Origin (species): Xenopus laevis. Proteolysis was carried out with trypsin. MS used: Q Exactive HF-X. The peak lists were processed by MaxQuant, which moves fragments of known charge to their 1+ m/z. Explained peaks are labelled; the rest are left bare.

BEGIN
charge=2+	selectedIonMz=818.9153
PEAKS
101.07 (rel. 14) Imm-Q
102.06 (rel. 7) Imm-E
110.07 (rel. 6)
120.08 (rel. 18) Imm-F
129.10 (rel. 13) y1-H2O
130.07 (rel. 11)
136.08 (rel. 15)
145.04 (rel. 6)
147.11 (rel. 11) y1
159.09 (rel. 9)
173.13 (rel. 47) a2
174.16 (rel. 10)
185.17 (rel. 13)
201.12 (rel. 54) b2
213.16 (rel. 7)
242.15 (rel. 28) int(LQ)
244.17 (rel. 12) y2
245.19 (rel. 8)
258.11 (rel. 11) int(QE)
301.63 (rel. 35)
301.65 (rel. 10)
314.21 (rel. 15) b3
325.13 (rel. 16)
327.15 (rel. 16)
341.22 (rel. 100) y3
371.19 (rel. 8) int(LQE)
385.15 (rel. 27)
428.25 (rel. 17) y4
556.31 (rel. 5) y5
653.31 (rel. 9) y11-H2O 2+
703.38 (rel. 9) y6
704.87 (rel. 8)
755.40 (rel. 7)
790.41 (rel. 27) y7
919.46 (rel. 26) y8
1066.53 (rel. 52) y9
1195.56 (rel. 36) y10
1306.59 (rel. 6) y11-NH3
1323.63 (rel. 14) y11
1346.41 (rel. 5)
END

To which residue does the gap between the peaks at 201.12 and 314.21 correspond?
Observed 113.09, residue mass 113.08, matched to leucine or isoleucine (L/I).

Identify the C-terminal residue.
K (lysine).

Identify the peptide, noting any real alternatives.
SLLQEFESFQSPPK
Certainty: 99%

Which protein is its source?
Neurosecretory protein VGF (LOC108703510, A0A8J0TUR0), residues 96 to 109.

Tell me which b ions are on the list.
b2 and b3.

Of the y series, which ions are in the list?
y1, y2, y3, y4, y5, y6, y7, y8, y9, y10 and y11.

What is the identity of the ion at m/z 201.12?
Ion b2 is the peak at m/z 201.12: the first 2 residues (SL), charge 1+.